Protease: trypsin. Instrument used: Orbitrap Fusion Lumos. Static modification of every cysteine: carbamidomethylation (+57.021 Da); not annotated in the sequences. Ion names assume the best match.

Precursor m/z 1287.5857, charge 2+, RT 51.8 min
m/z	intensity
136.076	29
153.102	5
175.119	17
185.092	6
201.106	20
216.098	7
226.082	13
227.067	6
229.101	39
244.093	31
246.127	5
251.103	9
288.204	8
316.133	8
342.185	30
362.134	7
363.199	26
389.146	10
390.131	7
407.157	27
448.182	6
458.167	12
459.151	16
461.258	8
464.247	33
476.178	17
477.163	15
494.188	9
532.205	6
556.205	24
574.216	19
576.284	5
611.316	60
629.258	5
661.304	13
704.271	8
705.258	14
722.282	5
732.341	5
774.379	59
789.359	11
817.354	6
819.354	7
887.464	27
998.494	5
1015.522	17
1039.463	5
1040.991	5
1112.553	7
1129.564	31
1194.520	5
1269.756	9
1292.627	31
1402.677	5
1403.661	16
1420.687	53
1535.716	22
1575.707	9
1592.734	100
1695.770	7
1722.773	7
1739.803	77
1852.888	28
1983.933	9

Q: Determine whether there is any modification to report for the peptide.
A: Modifications to report: none.

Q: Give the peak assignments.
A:
- y1 +R, 175.119
- y3 +ST, 363.199
- y4 +T, 464.247
- y5 +F, 611.316
- y6 +Y, 774.379
- y7 +L, 887.464
- y8 +Q, 1015.522
- y9 +N, 1129.564
- y10 +Y, 1292.627
- y11 +Q, 1420.687
- y12 +D, 1535.716
- y13 +G, 1592.734
- y14 +F, 1739.803
- y15 +L, 1852.888
- y16 +M, 1983.933
- y17^2+ +P, 1040.991
- b2 +QD, 244.093
- b3 +Y, 407.157
- b4 +S, 494.188
- b6 +PM, 722.282
- b9 +LFG, 1039.463
- y8-17, 998.494
- y11-18, 1402.677
- y11-17, 1403.661
- y13-17, 1575.707
- y14-17, 1722.773
- b2-18, 226.082
- b2-17, 227.067
- b3-18, 389.146
- b3-17, 390.131
- b4-18, 476.178
- b4-17, 477.163
- b5-17, 574.216
- b6-18, 704.271
- b6-17, 705.258
- b7-18, 817.354
- a2, 216.098
- internal SP, 185.092
- internal PM-28, 201.106
- internal PM, 229.101
- internal YS, 251.103
- internal SPM, 316.133
- internal PML, 342.185
- internal FGDQ, 448.182
- internal PMLFGD, 661.304
- Y immonium, 136.076

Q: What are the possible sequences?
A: QDYSPMLFGDQYNQLYFTSTR
Match confidence: secure

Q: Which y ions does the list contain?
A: y1, y3, y4, y5, y6, y7, y8, y9, y10, y11, y12, y13, y14, y15, y16 and y17.

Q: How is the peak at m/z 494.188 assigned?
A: Identity of m/z 494.188: b4 - the first 4 residues (QDYS), charge 1+.

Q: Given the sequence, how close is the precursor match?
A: Calculation gives m/z 1287.5839, hence an error of +1.4 ppm.

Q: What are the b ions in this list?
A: b2, b3, b4, b6 and b9.